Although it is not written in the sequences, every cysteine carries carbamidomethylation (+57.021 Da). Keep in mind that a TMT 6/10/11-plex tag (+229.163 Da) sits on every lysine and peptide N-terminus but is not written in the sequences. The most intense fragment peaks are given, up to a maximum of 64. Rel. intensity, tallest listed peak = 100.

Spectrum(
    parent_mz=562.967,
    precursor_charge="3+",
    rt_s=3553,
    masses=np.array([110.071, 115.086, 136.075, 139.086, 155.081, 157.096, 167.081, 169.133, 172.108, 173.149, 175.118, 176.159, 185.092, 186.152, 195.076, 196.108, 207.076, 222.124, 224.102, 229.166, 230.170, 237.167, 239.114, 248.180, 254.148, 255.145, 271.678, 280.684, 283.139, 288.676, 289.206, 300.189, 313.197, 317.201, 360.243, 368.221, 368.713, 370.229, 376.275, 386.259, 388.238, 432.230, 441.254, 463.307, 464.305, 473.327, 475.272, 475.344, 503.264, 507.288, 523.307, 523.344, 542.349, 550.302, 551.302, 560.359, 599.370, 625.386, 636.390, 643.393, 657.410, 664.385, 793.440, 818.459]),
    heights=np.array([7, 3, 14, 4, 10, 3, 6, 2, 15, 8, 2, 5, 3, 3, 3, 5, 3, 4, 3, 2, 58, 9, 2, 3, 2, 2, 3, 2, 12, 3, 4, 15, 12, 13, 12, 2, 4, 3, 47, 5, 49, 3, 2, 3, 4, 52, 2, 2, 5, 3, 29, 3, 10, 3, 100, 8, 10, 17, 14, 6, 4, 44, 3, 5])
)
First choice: SAYLPGQT(+79.97)SPK
Posterior probability: 0.80
Not ruled out: SAYLPGQTS(+79.97)PK 0.20
Taxon: Homo sapiens
Observed mass: 1685.879 Da
Interpreted peaks (top candidate):
m/z 136.08: Imm-Y
m/z 155.08: internal PG
m/z 157.10: internal SP-28
m/z 167.08: internal SP-18
m/z 185.09: internal SP
m/z 230.17: whole tag
m/z 237.17: y2^2
m/z 271.68: y3-18^2
m/z 280.68: y3^2
m/z 283.14: internal PGQ
m/z 289.21: a1
m/z 317.20: b1
m/z 360.24: a2
m/z 370.23: b2-18
m/z 376.28: y1
m/z 388.24: b2
m/z 473.33: y2
m/z 523.31: a3
m/z 542.35: y3-18
m/z 551.30: b3
m/z 560.36: y3
m/z 636.39: a4
m/z 643.39: y4-98
m/z 664.39: b4
m/z 818.46: b6

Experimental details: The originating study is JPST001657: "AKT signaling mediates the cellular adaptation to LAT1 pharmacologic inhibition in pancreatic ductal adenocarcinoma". The analysed material came from Homo sapiens. The study asks how pancreatic cancer cells adapt to pharmacologic inhibition of the amino acid transporter LAT1. MIA PaCa-2 cells were treated with the LAT1 inhibitor JPH203, and a second experiment combined it with the AKT inhibitor MK-2206. Each experiment is one TMT-multiplexed set: the phosphoproteomics set was enriched by IMAC and run as several fractions, and the combination set was run as two runs. The peptides come from proteins digested with trypsin. Spectrometer: Q Exactive.